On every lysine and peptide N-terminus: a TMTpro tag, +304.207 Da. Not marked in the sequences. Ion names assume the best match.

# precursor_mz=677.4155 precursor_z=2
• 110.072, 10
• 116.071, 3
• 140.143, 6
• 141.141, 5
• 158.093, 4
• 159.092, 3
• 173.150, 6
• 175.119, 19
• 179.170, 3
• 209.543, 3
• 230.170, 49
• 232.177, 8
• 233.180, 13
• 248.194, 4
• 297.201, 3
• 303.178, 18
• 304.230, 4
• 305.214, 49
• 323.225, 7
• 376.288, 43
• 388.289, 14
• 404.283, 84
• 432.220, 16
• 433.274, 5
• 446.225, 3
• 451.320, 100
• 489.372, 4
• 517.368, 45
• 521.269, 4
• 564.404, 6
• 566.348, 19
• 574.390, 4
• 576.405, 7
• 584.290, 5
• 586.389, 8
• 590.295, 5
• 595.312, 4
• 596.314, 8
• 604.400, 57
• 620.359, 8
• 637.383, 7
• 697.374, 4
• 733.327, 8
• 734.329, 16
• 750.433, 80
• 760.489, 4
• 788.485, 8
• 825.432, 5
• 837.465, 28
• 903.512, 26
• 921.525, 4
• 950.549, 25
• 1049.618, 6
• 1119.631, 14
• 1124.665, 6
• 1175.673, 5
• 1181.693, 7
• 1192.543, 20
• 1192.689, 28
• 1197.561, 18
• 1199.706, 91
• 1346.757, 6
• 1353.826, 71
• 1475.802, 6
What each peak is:
y1 +K 451.320
y2 +D 566.348
y3 +A 637.383
y4 +P(+15.99) 750.433
y5 +S 837.465
y6 +L 950.549
b1 +V 404.283
b2 +L 517.368
b3 +S 604.400
b5 +P(+15.99)A 788.485
b6 +D 903.512
y3-NH3 620.359
b3-H2O 586.389
a1 376.288
a2 489.372
a3 576.405
a5 760.489
p 1353.826
whole tag 305.214
Putative peptide: VLSP(+15.99)ADK
P(correct): 0.90
Alternative assignments: none
PTMs: oxidation on P4
Formula: C48[13C]14H106N10[15N]4O18
Calculated monoisotopic mass: 1352.8161 Da
Explained intensity: 58%
Source protein: Hemoglobin subunit alpha (HBA1, P69905)
Position in protein: 2-8

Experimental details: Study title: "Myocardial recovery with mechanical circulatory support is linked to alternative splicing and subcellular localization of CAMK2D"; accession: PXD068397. Sample origin: Homo sapiens. Digest: trypsin. Acquisition was done on Q Exactive HF-X. The software merged each recognised isotope cluster into one peak at charge 1.